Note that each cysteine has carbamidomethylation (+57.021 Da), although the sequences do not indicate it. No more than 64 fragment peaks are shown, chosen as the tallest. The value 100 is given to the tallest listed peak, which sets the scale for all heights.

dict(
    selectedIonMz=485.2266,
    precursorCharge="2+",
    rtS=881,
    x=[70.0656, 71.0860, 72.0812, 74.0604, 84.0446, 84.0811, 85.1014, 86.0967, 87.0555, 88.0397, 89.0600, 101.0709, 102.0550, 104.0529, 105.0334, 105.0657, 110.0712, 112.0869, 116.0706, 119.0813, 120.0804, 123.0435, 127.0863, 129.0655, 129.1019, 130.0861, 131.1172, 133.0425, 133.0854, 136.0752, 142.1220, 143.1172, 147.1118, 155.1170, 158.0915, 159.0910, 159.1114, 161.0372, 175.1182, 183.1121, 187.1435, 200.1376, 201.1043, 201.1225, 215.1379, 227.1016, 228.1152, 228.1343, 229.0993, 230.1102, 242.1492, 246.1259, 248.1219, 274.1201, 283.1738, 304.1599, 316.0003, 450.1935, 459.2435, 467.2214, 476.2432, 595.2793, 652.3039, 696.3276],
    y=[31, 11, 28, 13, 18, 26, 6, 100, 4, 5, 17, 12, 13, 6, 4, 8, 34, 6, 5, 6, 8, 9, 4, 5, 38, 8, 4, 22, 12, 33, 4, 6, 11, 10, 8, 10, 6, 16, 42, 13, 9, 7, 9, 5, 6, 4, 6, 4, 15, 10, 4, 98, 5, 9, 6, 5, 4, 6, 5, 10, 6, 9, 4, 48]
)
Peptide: CITQYER (98%)
Molecular formula: C40H64N12O14S
Calculated mass: 968.4386 Da
Matched intensity: 52%
Bonds covered: 5 of 6
Protein: Major prion protein (PRNP, P04156)
Protein's organism: Homo sapiens
Specificity: one end was not made by the enzyme
Residues the ladder does not order: C1-I2
Peaks accounted for:
74.06 imm. T
84.04 imm. E-H2O
86.10 imm. L/I
101.07 imm. Q
102.06 imm. E
112.09 imm. R-NH3
133.04 a1
136.08 imm. Y
158.09 y1-NH3
175.12 y1
187.14 internal IT-CO
215.14 internal IT
230.11 internal TQ
246.13 a2
274.12 b2
304.16 y2
450.19 y3-NH3
467.22 y3
595.28 y4
696.33 y5

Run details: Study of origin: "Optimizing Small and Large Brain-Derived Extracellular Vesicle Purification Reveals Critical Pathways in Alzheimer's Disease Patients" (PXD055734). The sample material stems from Homo sapiens. Conditions of this sample: material: brain-derived extracellular vesicles (prefrontal cortex, post-mortem); clinical group: Alzheimer's disease; extract: enriched-large extracellular vesicles; brain dissociation enzyme: collagenase. The protease used was trypsin. Fragmentation: HCD; instrument: Q Exactive.